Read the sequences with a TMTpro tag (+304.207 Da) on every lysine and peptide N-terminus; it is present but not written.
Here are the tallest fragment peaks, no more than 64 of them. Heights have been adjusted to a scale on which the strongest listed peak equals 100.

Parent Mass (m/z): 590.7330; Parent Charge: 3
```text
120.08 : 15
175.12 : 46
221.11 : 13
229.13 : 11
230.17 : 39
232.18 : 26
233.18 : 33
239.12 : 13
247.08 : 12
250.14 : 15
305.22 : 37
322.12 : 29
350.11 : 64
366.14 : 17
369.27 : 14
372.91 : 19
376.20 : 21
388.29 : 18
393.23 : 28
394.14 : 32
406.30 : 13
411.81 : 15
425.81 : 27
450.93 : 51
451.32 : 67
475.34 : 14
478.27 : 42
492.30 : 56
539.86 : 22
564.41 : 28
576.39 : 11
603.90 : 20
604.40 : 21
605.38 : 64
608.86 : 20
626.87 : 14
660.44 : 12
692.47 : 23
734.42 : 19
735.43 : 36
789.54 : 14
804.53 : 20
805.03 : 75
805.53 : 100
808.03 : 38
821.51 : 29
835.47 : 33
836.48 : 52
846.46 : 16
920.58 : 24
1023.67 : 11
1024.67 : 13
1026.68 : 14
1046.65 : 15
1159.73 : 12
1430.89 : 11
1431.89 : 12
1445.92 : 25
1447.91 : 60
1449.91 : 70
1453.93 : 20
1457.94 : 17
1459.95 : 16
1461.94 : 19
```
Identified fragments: y1 +K (451.32), y2 +L (564.41), y3 +Q (692.47), y4 +E (821.51), y5 +V (920.58), b1(2+) +K (369.27), b2(2+) +L (425.81), b3(2+) +V (475.34), b4(2+) +E (539.86), b5(2+) +Q (603.90), b6(2+) +L (660.44), tag ion (305.22), b5(2+) isotope (604.40)
Best hit: KLVEQLK - secure
Modifications: only the fixed ones
Error: +9.9 ppm
Cleavages seen: 6 of 6
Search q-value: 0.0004
Neutral mass: 1769.177 Da

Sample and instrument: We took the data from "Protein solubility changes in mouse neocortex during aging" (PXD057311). The sample originates from Mus musculus. Sample details: run type: fraction series; material: neocortex; fraction: basic pH fraction 30. Proteolytic enzyme: trypsin. Acquisition details: instrument Orbitrap Exploris 480, fragmentation HCD.